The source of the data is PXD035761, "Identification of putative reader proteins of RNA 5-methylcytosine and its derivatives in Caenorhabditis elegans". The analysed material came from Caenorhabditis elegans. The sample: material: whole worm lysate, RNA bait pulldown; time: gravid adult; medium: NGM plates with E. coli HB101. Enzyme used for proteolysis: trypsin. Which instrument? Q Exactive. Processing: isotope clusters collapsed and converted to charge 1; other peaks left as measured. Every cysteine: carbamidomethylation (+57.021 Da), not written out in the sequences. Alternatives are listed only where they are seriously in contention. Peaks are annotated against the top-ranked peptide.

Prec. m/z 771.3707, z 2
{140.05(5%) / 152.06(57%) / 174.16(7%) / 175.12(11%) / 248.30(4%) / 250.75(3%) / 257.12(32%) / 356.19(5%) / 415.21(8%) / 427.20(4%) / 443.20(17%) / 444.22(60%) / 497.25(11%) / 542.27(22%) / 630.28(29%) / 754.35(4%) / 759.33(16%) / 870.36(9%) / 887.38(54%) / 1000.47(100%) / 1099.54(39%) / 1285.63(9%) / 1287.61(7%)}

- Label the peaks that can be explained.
  y1 +R at 175.12; y4 +PGD at 444.22; y6 +GE at 630.28; y7 +E at 759.33; y8 +Q at 887.38; y9 +I at 1000.47; y10 +V at 1099.54; y11 +W at 1285.63; b3 +AGQ at 257.12; b4 +W at 443.20; b5 +V at 542.27; y4-NH3 at 427.20; y8-NH3 at 870.36; a4 at 415.21

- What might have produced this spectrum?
  AGQWVIQEGEPGDR (very strong)

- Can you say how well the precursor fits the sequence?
  The mass error is -0.1 ppm, as the calculated m/z is 771.3708.

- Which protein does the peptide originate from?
  cGMP-dependent protein kinase egl-4 (egl-4, O76360), residues 224 to 237.

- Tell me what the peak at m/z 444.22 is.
  m/z 444.22 is due to y4, that is, the last 4 residues (PGDR), charge 1+.